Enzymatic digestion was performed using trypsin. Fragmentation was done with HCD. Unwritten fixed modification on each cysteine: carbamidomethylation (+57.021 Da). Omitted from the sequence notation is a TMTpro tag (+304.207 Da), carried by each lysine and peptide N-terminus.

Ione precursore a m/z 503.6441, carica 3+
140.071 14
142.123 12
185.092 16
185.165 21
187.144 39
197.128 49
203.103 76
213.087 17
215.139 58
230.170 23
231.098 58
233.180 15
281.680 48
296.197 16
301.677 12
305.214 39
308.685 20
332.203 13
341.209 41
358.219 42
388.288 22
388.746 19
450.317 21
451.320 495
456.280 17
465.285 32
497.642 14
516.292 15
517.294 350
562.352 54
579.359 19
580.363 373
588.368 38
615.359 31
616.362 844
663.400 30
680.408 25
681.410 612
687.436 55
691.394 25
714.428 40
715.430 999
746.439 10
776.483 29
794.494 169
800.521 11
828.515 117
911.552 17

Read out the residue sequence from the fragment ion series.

Precursor neutral mass is 1507.910 Da (m/z 503.6441, charge state 3+).

Beginning at water plus a proton (19.018), read the y ions from the C-terminus:
y1 451.320: +432.302 = K(+304.21)
y2 580.363: +129.043 = E
y3 681.410: +101.047 = T
y4 794.494: +113.084 = L/I
Mass difference, last y ion to MH+: 714.42 = residues left unassigned

From a start of one proton (1.007), the b ions read from the N-terminal end:
b2 517.294: +516.287 = maybe D + P, after taking off the terminal +304.21; order not shown
b3 616.362: +99.068 = V
b4 715.430: +99.068 = V
b5 828.515: +113.085 = L/I
Difference between MH+ less water and the last b ion: 662.39 = residues left unassigned

Putting the steps together: <516.287>VVLTEK. This is not a full sequence. Read L as L or I.

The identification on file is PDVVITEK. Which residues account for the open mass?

Gap 516.287 -> [TMTpro]-PD (516.287)
The whole peptide comes to 1507.911 Da, against 1507.910 measured.

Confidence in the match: high, 99%
Fragment annotation: internal IT-28 = 187.144 | internal IT-18 = 197.128 | internal TE-28 = 203.103 | internal TE-18 = 213.087 | internal IT = 215.139 | internal TE = 231.098 | y2-18(2+) = 281.680 | tag ion = 305.214 | y3-18(2+) = 332.203 | y3(2+) = 341.209 | y4-18(2+) = 388.746 | y1 = 451.320 | prec-18(3+) = 497.642 | b2 = 517.294 | y2-18 = 562.352 | y2 = 580.363 | a3 = 588.368 | b3 = 616.362 | y3-18 = 663.400 | y3 = 681.410 | a4 = 687.436 | b4 = 715.430 | y4-18 = 776.483 | y4 = 794.494 | a5 = 800.521 | b5 = 828.515 | b6-18 = 911.552